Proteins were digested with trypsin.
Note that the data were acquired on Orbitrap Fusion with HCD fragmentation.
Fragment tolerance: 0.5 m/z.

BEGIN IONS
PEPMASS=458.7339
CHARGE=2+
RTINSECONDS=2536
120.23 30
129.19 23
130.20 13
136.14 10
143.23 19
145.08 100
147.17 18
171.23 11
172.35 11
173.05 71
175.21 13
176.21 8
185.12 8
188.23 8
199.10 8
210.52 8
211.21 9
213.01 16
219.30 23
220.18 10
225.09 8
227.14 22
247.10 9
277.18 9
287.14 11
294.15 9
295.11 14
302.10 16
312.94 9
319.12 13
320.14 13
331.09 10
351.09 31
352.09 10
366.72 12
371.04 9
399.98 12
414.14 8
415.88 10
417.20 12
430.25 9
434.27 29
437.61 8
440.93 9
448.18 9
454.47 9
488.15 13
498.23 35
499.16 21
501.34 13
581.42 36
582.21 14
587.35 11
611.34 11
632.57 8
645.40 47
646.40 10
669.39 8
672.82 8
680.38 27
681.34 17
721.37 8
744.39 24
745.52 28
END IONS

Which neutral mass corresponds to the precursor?
A neutral mass of 915.453 Da follows from (m/z − 1.00728) × 2.

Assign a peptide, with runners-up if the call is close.
1. TAVFFGM[Oxidation]K - very strong

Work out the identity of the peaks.
imm. F	120.23
y1-H2O	129.19
a2	145.08
y1	147.17
b2	173.05
y2	294.15
y3	351.09
y3 isotope	352.09
y4	498.23
y5	645.40
y5 isotope	646.40
y6	744.39

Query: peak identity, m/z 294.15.
At m/z 294.15: y2, corresponding to the last 2 residues (MK), charge 1+.